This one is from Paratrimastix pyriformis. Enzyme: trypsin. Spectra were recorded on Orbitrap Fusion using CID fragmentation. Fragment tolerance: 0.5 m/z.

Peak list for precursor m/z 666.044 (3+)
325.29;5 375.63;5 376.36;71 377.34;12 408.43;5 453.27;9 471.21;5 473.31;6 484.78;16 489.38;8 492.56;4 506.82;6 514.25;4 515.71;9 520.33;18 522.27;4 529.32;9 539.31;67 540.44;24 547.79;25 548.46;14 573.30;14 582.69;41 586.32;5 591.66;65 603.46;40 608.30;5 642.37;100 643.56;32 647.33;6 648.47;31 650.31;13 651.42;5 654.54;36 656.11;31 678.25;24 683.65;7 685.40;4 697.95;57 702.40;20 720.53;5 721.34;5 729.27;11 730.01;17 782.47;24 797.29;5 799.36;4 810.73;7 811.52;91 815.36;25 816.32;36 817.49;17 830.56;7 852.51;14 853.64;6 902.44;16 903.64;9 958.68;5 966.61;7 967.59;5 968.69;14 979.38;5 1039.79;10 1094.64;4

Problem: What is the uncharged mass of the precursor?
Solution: The expression (m/z − 1.00728) × 3 evaluates to 1995.110 Da.

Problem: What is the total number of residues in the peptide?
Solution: The peptide has 13 residues.

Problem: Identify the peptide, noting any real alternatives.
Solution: {"(+229.16)-DIALPLNQSFEYK(+229.16)": 0.99}

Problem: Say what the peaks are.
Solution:
y1 376.36
y2 539.31
y4 815.36
y5 902.44
y6^2 515.71
y9^2 678.25
b3 529.32
b4 642.37
b6 852.51
b7 966.61
b8 1094.64
b8^2 547.79
b9^2 591.66
b11^2 729.27
y2-17 522.27
y3-18 650.31
y6-18^2 506.82
b10-18^2 656.11
b11-18^2 720.53
y1+i 377.34
y2+i 540.44
b4+i 643.56
b6+i 853.64
y5+i 903.64
b7+i 967.59

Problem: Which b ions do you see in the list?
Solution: b3, b4, b6, b7, b8, b9 and b11.

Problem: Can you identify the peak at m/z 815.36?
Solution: It is y4 at m/z 815.36: the last 4 residues (FEYK), charge 1+.